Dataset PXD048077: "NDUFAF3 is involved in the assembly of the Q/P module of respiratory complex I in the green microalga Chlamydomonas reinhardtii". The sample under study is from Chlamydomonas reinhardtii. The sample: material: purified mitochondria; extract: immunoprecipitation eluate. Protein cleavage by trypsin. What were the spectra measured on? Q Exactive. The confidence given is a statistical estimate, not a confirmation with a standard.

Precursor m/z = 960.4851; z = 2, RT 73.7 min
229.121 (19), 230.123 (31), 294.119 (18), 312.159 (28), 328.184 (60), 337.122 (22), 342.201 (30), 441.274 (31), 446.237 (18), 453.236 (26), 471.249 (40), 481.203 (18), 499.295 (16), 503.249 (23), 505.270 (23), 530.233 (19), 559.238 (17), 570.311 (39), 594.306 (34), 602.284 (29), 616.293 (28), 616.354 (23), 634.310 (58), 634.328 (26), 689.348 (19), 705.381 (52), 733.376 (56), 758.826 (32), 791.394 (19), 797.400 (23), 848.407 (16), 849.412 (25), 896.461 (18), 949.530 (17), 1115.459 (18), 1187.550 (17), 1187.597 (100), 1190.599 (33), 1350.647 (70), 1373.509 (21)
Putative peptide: VEVLEYPELGMEAVWR [90%]
Calculated monoisotopic mass: 1918.9499 Da
Cleavages seen: 7 of 15
Protein's organism: Chlamydomonas reinhardtii
Residues the ladder does not order: V1-E2, P7-L9, M11-R16
Peaks accounted for: 229.12: b2 | 328.18: b3 | 342.20: internal EVL | 441.27: b4 | 471.25: internal EVLE | 503.25: internal LEYP | 505.27: internal VLEY | 570.31: b5 | 594.31: y10²⁺ | 705.38: a6 | 733.38: b6 | 791.39: y6 | 848.41: y7 | 1187.60: y10 | 1350.65: y11